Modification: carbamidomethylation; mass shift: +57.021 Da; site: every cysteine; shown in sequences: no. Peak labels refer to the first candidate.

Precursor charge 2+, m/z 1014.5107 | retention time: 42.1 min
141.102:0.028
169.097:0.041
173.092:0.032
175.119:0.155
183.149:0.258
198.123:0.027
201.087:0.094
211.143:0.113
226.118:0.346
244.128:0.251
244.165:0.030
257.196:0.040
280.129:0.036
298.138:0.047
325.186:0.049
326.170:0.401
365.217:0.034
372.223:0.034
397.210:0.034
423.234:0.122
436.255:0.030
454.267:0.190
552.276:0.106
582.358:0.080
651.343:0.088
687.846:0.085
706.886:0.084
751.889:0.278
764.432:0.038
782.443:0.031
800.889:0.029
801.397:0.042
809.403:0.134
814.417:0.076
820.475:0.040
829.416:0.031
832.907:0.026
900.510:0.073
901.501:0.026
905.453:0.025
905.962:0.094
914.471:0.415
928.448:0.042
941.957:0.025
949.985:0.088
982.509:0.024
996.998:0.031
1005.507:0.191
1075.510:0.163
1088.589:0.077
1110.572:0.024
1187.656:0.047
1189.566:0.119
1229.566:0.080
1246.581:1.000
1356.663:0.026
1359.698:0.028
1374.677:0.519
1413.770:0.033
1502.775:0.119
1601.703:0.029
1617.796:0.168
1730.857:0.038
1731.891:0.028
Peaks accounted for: 175.119 [y1+ +R]; 423.234 [y3+ +FT]; 552.276 [y4+ +E]; 651.343 [y5+ +V]; 814.417 [y6+ +Y]; 928.448 [y7+ +N]; 1075.510 [y8+ +F]; 1189.566 [y9+ +N]; 1246.581 [y10+ +G]; 1374.677 [y11+ +K]; 687.846 [y11++]; 1502.775 [y12+ +K]; 751.889 [y12++]; 1617.796 [y13+ +D]; 809.403 [y13++]; 914.471 [y15++ +PI]; 949.985 [y16++ +A]; 201.087 [b2+ +EA]; 298.138 [b3+ +P]; 782.443 [b7+]; 1229.566 [y10-NH3+]; 1356.663 [y11-H2O+]; 800.889 [y13-NH3++]; 905.453 [y15-H2O++]; 905.962 [y15-NH3++]; 280.129 [b3-H2O+]; 764.432 [b7-H2O+]; 173.092 [a2+]; 1005.507 [p-H2O++]; 141.102 [internal-AP-CO]; 169.097 [internal-AP]; 183.149 [internal-PI-CO]; 211.143 [internal-PI]; 244.128 [internal-DK]; 257.196 [internal-KK]; 326.170 [internal-PID]; 372.223 [internal-DKK]; 397.210 [internal-APID]; 454.267 [internal-PIDK]; 582.358 [internal-PIDKK]; 801.397 [y13-NH3++ iso1]
Possible sequences:
1. EAPIDKKGNFNYVEFTR (very high, 99%)
Matched intensity: 83%
Bonds covered: 15 of 16
From protein: Myosin regulatory light polypeptide 9 (MYL9, P24844)
Location: 145-161
Taxon: Homo sapiens
Measured neutral mass: 2027.007 Da
Order not fixed by the main ion series: F15-T16

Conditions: The sample derives from Homo sapiens. The sample: clinical group: rheumatoid arthritis; material: CD14+ monocytes; method: LC-MS/MS Q Exactive. Proteins were cut into peptides with trypsin. Fragmentation technique: HCD.